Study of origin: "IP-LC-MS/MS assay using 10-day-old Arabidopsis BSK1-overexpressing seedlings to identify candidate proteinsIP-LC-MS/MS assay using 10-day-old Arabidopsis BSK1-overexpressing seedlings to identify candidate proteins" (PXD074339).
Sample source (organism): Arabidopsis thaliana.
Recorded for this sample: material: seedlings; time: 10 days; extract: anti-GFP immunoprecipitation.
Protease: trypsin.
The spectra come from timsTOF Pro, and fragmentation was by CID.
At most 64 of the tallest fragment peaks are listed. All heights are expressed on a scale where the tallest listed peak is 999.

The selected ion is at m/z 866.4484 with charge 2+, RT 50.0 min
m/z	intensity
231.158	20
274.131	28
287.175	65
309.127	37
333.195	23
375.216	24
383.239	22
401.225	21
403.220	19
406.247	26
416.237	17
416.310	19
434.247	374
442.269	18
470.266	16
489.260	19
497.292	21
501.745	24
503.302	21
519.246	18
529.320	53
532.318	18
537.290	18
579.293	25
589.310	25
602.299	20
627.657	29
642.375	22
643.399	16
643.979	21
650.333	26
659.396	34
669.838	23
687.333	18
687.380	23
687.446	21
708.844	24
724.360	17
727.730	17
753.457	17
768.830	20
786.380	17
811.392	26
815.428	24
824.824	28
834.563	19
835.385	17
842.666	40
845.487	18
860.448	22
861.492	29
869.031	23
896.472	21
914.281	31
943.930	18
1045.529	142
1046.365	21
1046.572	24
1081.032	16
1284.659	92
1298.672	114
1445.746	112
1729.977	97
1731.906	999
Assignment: SAKFPGVPYTFFSQR (confidence 0.60) or something else (confidence 0.40)
Measured neutral mass: 1730.882 Da
What each peak is: y4 at 537.290, y8 at 1045.529, y11 at 1298.672, y12 at 1445.746, b3 at 287.175, b4 at 434.247, b4-H2O at 416.237, b11-H2O 2+ at 589.310, p at 1731.906, internal FPGV at 401.225